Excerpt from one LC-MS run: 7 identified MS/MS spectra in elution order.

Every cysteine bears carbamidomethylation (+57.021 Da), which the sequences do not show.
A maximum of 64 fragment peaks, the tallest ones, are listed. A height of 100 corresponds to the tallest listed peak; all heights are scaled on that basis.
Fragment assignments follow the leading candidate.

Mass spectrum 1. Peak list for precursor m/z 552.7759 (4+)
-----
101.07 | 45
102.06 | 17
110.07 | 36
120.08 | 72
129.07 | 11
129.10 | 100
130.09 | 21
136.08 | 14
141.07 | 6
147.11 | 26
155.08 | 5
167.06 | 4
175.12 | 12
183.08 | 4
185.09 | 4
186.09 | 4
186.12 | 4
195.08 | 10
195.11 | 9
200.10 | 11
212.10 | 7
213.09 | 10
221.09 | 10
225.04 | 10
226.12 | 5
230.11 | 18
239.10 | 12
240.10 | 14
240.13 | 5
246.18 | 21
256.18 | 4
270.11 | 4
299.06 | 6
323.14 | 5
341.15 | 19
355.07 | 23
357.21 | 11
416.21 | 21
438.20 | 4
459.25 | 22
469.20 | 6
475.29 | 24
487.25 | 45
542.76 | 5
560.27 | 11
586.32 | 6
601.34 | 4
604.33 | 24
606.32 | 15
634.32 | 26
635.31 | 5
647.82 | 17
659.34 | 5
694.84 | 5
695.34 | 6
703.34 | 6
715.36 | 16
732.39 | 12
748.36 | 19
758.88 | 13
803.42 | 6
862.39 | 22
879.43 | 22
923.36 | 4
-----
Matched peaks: 147.11 = y1; 246.18 = y2; 475.29 = y4; 604.33 = y5; 732.39 = y6; 803.42 = y7; 256.18 = b2; 416.21 = b3; 487.25 = b4; 634.32 = b5; 748.36 = b6; 862.39 = b7; 560.27 = b9(2+); 703.34 = b12(2+); 129.10 = y1-H2O; 130.09 = y1-NH3; 357.21 = y3-NH3; 586.32 = y5-H2O; 715.36 = y6-NH3; 459.25 = a4; 606.32 = a5; 186.09 = int(GQ); 200.10 = int(QA); 212.10 = int(TQ-H2O); 230.11 = int(TQ); 101.07 = immonium Q; 102.06 = immonium E; 120.08 = immonium F
Sequence: RVCAFNNKETGQAQETQVK
Certainty: 0.99
Modified residues: only the fixed ones; Molecular formula: C91H150N30O32S; Monoisotopic mass: 2207.0753 Da; Matched intensity: 65%; Protein match: GTPase IMAP family member 8 (GIMAP8, Q8ND71)

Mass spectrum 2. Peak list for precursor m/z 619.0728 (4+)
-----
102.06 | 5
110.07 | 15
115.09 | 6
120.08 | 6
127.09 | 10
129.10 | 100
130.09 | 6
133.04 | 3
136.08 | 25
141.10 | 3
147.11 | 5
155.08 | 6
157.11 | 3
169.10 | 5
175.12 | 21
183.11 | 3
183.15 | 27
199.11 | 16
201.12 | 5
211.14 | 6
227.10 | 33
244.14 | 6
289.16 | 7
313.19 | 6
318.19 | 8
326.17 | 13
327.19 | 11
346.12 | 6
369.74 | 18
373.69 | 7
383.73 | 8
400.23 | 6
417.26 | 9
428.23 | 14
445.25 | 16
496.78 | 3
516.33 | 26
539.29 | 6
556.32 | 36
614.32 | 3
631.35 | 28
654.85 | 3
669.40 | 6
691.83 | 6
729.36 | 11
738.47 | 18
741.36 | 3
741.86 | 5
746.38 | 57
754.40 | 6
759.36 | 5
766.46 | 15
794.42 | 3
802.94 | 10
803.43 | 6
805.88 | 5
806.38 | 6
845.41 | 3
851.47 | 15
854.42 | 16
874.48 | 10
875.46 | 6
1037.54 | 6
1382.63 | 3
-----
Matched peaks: 175.12 = y1; 289.16 = y2; 417.26 = y3; 516.33 = y4; 631.35 = y5; 746.38 = y6; 373.69 = y6(2+); 874.48 = y7; 1037.54 = y8; 691.83 = y11(2+); 741.36 = y12(2+); 805.88 = y13(2+); 854.42 = y14(2+); 244.14 = b2; 428.23 = b4; 556.32 = b5; 327.19 = b6(2+); 766.46 = b7; 383.73 = b7(2+); 496.78 = b9(2+); 157.11 = y1-H2O; 400.23 = y3-NH3; 614.32 = y5-NH3; 729.36 = y6-NH3; 845.41 = y14-H2O(2+); 539.29 = b5-NH3; 318.19 = b6-H2O(2+); 738.47 = a7; 183.11 = int(VT-H2O); 183.15 = int(PL-CO); 201.12 = int(VT); 211.14 = int(PL); 227.10 = int(PE); 326.17 = int(PEV); 346.12 = int(TDE); 102.06 = immonium E; 136.08 = immonium Y; 741.86 = y12(2+) M+1; 806.38 = y13(2+) M+1
Sequence: RSPSKPLPEVTDEYKN(+0.98)DVKNR
Certainty: 0.99
Modified residues: deamidation on N16; Molecular formula: C106H173N31O37; Monoisotopic mass: 2472.2609 Da; Matched intensity: 63%; Protein match: Lupus La protein (SSB, P05455)

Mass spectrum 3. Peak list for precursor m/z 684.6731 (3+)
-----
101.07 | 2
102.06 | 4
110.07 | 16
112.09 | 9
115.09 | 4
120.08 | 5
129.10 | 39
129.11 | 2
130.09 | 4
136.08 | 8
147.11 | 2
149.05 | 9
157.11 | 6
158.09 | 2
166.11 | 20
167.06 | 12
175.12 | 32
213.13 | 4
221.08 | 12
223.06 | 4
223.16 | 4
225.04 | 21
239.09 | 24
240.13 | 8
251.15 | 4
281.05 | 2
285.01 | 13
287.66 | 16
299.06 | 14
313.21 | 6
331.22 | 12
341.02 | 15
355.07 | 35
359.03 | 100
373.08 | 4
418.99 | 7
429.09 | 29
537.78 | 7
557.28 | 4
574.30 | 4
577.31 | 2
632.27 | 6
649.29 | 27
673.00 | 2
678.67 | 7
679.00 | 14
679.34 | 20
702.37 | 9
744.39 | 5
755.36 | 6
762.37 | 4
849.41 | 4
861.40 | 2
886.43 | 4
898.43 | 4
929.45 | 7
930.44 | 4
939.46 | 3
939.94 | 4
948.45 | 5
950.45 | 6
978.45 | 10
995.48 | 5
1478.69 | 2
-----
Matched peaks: 175.12 = y1; 331.22 = y2; 166.11 = y2(2+); 574.30 = y4; 287.66 = y4(2+); 537.78 = y9(2+); 702.37 = y12(2+); 948.45 = y16(2+); 649.29 = b5; 762.37 = b6; 849.41 = b7; 978.45 = b8; 861.40 = b15(2+); 939.46 = b16(2+); 157.11 = y1-H2O; 158.09 = y1-NH3; 313.21 = y2-H2O; 557.28 = y4-NH3; 929.45 = y8-NH3; 939.94 = y16-NH3(2+); 632.27 = b5-NH3; 930.44 = b16-H2O(2+); 129.11 = a1; 950.45 = a8; 678.67 = parent-H2O(3+); 679.00 = parent-NH3(3+); 101.07 = immonium Q; 102.06 = immonium E; 112.09 = immonium R-NH3; 120.08 = immonium F; 679.34 = parent-NH3(3+) M+1
Sequence: RTFEDISEKGSLDQDRR
Certainty: 0.99
Modified residues: none; Molecular formula: C84H138N28O32; Monoisotopic mass: 2051.0032 Da; Matched intensity: 39%; Protein match: Glutathione synthetase (GSS, P48637)

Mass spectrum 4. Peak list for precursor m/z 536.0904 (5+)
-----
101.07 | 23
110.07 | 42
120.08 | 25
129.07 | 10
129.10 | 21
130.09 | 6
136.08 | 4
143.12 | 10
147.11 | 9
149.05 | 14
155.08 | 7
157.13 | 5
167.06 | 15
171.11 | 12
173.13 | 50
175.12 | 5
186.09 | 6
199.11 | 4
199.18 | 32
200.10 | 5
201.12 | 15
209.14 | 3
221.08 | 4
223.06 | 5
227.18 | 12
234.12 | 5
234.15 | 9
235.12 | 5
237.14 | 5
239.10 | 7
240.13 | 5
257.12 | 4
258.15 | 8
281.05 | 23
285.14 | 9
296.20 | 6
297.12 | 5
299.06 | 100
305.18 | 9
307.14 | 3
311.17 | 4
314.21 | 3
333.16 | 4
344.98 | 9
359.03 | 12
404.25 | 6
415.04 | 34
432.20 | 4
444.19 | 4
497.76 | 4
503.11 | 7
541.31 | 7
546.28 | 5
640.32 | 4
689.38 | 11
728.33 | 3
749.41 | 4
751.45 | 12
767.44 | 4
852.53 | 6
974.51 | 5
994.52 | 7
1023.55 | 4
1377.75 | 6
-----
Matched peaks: 147.11 = y1; 234.15 = y2; 305.18 = y3; 404.25 = y4; 541.31 = y5; 751.45 = y7; 1023.55 = y10; 1377.75 = y13; 689.38 = y13(2+); 227.18 = b2; 314.21 = b3; 129.10 = y1-H2O; 130.09 = y1-NH3; 296.20 = b3-H2O; 199.18 = a2; 240.13 = int(SLG-H2O); 257.12 = int(GAQ); 258.15 = int(SLG); 333.16 = int(ANF); 432.20 = int(FFH); 101.07 = immonium Q; 110.07 = immonium H; 120.08 = immonium F
Sequence: LLSLGAQANFFHPEKGNTPLHVASK
Certainty: 0.90
Modified residues: none; Molecular formula: C122H190N34O34; Monoisotopic mass: 2675.4184 Da; Matched intensity: 38%; Protein match: ARF GTPase-activating protein GIT2 (GIT2, Q14161)

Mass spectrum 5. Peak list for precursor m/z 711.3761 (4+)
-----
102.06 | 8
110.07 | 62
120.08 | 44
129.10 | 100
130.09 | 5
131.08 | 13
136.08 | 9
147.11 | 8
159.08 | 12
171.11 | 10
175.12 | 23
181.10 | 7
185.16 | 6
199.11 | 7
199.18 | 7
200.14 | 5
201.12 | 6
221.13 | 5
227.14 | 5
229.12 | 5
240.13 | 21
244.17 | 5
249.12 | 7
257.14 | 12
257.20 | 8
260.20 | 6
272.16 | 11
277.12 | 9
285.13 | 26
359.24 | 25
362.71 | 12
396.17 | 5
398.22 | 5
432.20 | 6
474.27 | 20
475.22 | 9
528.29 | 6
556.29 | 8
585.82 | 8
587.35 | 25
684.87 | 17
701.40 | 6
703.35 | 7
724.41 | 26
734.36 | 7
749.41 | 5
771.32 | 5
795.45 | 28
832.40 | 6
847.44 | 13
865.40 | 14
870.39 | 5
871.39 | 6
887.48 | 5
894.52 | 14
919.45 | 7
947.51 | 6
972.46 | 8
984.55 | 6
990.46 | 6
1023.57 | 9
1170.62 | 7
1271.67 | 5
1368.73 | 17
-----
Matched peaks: 175.12 = y1; 359.24 = y3; 474.27 = y4; 587.35 = y5; 724.41 = y6; 362.71 = y6(2+); 795.45 = y7; 894.52 = y8; 1023.57 = y9; 1170.62 = y10; 585.82 = y10(2+); 1271.67 = y11; 1368.73 = y12; 684.87 = y12(2+); 159.08 = b2; 272.16 = b3; 556.29 = b5; 703.35 = b6; 832.40 = b7; 990.46 = b9; 972.46 = b9-H2O; 131.08 = a2; 244.17 = a3; 528.29 = a5; 171.11 = int(AV); 181.10 = int(PT-H2O); 199.11 = int(PT); 201.12 = int(VE-CO); 221.13 = int(TF-CO); 229.12 = int(VE); 249.12 = int(TF); 257.14 = int(FH-CO); 257.20 = int(KK); 277.12 = int(FE); 285.13 = int(FH); 398.22 = int(IFH); 432.20 = int(FHF); 475.22 = int(PTFE); 102.06 = immonium E; 110.07 = immonium H; 120.08 = immonium F
Sequence: SAIFHFESAVEKKPTFEVAHLDLAR
Certainty: 0.99
Modified residues: none; Molecular formula: C131H200N34O37; Monoisotopic mass: 2841.4814 Da; Matched intensity: 68%; Protein match: Antiviral innate immune response effector IFIT1 (IFIT1, P09914)

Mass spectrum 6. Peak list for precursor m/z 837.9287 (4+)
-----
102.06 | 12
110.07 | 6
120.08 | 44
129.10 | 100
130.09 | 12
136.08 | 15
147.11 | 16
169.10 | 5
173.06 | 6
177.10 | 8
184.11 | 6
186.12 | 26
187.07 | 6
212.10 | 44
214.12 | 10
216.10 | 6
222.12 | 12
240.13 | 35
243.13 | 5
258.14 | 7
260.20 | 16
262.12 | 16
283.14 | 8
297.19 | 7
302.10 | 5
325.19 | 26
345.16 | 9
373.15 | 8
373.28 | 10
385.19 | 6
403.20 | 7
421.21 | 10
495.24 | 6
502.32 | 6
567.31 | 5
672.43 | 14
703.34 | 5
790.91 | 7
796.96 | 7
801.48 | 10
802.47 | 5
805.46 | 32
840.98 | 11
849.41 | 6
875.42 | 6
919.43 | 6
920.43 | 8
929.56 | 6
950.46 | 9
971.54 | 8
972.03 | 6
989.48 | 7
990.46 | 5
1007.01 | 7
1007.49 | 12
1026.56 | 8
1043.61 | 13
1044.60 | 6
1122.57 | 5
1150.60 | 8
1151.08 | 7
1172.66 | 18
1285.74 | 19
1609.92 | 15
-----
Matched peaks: 147.11 = y1; 260.20 = y2; 373.28 = y3; 502.32 = y4; 672.43 = y6; 801.48 = y7; 929.56 = y8; 1043.61 = y9; 1172.66 = y10; 1285.74 = y11; 1609.92 = y14; 805.46 = y14(2+); 840.98 = y15(2+); 971.54 = y18(2+); 258.14 = b2; 421.21 = b3; 1007.49 = b9; 129.10 = y1-H2O; 130.09 = y1-NH3; 796.96 = y14-NH3(2+); 240.13 = b2-H2O; 403.20 = b3-H2O; 703.34 = b6-H2O; 875.42 = b8-H2O; 989.48 = b9-H2O; 990.46 = b9-NH3; 495.24 = b9-H2O(2+); 102.06 = a1; 169.10 = int(AP); 173.06 = int(GD); 184.11 = int(PN-CO); 186.12 = int(GK); 187.07 = int(DA); 212.10 = int(PN); 214.12 = int(NV); 216.10 = int(TN); 243.13 = int(LE); 262.12 = int(GGF); 283.14 = int(APN); 302.10 = int(GDE); 325.19 = int(PNI); 567.31 = int(PNILE); 120.08 = immonium F; 136.08 = immonium Y
Sequence: EKYGKDATNVGDEGGFAPNILENKEGLELLK
Certainty: 0.99
Modified residues: none; Molecular formula: C147H234N38O51; Monoisotopic mass: 3347.6885 Da; Matched intensity: 82%; Protein match: Alpha-enolase (ENO1, P06733)

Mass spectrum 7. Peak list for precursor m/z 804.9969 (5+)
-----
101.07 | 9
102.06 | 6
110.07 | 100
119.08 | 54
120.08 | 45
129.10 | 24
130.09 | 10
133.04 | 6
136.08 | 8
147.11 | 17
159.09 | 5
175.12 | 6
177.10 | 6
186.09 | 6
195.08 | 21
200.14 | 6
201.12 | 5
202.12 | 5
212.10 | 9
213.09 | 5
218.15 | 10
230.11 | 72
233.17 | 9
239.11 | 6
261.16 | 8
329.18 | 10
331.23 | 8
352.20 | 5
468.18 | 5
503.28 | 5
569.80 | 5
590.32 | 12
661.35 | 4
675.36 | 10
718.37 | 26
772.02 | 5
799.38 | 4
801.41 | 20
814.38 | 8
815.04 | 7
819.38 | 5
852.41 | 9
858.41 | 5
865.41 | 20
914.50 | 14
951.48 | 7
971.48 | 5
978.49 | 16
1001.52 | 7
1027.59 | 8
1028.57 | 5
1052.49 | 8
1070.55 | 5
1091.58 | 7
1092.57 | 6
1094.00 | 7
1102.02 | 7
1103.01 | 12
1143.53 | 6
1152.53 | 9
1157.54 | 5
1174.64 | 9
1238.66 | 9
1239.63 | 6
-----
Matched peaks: 147.11 = y1; 218.15 = y2; 331.23 = y3; 503.28 = y5; 590.32 = y6; 661.35 = y7; 718.37 = y8; 865.41 = y9; 978.49 = y10; 1091.58 = y11; 1238.66 = y12; 230.11 = b2; 329.18 = b3; 129.10 = y1-H2O; 130.09 = y1-NH3; 200.14 = y2-H2O; 201.12 = y2-NH3; 801.41 = y9-CH4SO; 914.50 = y10-CH4SO; 1174.64 = y12-CH4SO; 951.48 = y18-H2O(2+); 212.10 = b2-H2O; 213.09 = b2-NH3; 202.12 = a2; 186.09 = int(QG); 233.17 = int(LF-CO); 239.11 = int(TH); 261.16 = int(LF); 352.20 = int(THI); 468.18 = int(HQSD); 101.07 = immonium Q; 102.06 = immonium E; 110.07 = immonium H; 120.08 = immonium F; 133.04 = immonium C(cam)
Sequence: TQVCGILREELFQGDAFHQSDTHIFIIM(+15.99)GASGDLAK
Certainty: 0.90
Modified residues: oxidation on M28; Molecular formula: C176H274N48O56S2; Monoisotopic mass: 4019.9510 Da; Matched intensity: 68%; Protein match: Glucose-6-phosphate 1-dehydrogenase (G6PD, P11413)

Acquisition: Taxonomy: Homo sapiens. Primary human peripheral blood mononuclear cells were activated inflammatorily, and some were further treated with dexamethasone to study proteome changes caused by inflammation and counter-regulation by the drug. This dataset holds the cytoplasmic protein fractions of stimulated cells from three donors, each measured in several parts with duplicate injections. Recorded for this sample: material: peripheral blood mononuclear cells; treatment: inflammatory stimulation; extract: cytoplasmic protein fraction; method: Q Exactive, shotgun LC-MS/MS. enzyme=trypsin. The data were collected using HCD fragmentation.